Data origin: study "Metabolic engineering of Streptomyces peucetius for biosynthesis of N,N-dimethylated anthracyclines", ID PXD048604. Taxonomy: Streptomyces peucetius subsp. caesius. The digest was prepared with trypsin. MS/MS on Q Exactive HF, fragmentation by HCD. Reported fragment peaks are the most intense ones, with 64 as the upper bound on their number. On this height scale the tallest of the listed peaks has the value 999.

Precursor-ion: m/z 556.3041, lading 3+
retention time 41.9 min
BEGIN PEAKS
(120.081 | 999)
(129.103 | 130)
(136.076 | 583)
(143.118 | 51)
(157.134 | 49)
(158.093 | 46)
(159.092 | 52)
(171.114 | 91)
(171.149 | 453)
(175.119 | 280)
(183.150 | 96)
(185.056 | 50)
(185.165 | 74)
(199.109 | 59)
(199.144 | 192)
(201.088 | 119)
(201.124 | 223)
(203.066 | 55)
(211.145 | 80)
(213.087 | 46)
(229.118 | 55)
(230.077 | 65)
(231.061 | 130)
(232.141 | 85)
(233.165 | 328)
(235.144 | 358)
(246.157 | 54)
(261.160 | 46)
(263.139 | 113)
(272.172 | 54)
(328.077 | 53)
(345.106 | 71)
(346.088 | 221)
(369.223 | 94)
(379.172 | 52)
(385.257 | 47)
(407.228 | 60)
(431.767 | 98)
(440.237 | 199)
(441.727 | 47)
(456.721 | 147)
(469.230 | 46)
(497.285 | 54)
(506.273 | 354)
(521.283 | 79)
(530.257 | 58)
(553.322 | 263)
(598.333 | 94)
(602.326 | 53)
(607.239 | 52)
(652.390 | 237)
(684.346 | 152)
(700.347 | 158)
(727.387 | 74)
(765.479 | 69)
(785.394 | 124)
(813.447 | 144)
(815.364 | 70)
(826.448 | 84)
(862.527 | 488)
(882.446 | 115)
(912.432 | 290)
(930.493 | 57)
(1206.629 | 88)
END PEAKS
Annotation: y1 +R at 175.119 | y2 +G at 232.141 | y4 +AH at 440.237 | y5 +L at 553.322 | y6 +V at 652.390 | y7 +I at 765.479 | y8 +P at 862.527 | y8 2+ at 431.767 | y11 +DND at 1206.629 | b2 +VV at 199.144 | y1-NH3 at 158.093 | a2 at 171.149 | int(DND) at 345.106 | imm Y at 136.076
Candidate peptides:
1. VVYVDNDPIVLAHGR | 99%
Mods: none; Theoretical neutral mass: 1665.8839 Da; Precursor mass error: +4.0 ppm; Bond coverage: 9 of 14; Protein: SAM-dependent methyltransferase (OGH68_01875, A0ABY6I050); Protein positions: 101-115; Organism: Streptomyces peucetius; Residues whose order the peaks leave open: Y3-V4, D5-D7, A12-H13
Probable second peptide in the scan: WAKGPDALDLTQPPR, 3+, precursor 555.63. Ions: y2 at 272.172 | y3 at 369.223 | y4 at 497.285 | y5 at 598.333 | y7 at 826.448